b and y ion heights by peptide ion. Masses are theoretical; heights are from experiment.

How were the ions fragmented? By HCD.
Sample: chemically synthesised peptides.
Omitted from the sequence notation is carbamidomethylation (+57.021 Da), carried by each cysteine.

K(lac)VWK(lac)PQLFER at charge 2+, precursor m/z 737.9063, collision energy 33
175.119 30 <y1>
300.192 21 <b2>
304.162 26 <y2>
392.224 3 <b5²⁺>
451.230 8 <y3>
486.271 18 <b3>
564.314 2 <y4>
686.387 7 <b4>
692.373 3 <y5>
783.440 30 <b5>
789.425 100 <y6>
989.541 22 <y7>
1175.621 73 <y8>
1274.689 6 <y9>

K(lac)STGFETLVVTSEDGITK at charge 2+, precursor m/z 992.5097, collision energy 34
147.113 77 <y1>
248.160 73 <y2>
288.155 56 <b2>
389.203 19 <b3>
418.266 91 <y4>
446.225 17 <b4>
533.293 30 <y5>
662.336 22 <y6>
749.368 52 <y7>
850.415 100 <y8>
936.467 19 <b8>
949.484 76 <y9>
1048.552 71 <y10>
1262.684 32 <y12>
1391.726 26 <y13>

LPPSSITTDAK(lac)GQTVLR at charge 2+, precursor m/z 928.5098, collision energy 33
175.119 27 <y1>
211.144 21 <b2>
288.203 6 <y2>
482.261 7 <b5>
488.319 5 <y4>
595.345 6 <b6>
673.399 14 <y6>
823.441 10 <y15²⁺>
871.968 100 <y16²⁺>
873.515 9 <y7>
912.467 4 <b9>
944.552 25 <y8>
1059.579 14 <y9>
1160.627 15 <y10>
1261.675 46 <y11>
1374.759 10 <y12>
1461.791 10 <y13>
1548.823 10 <y14>
1645.875 63 <y15>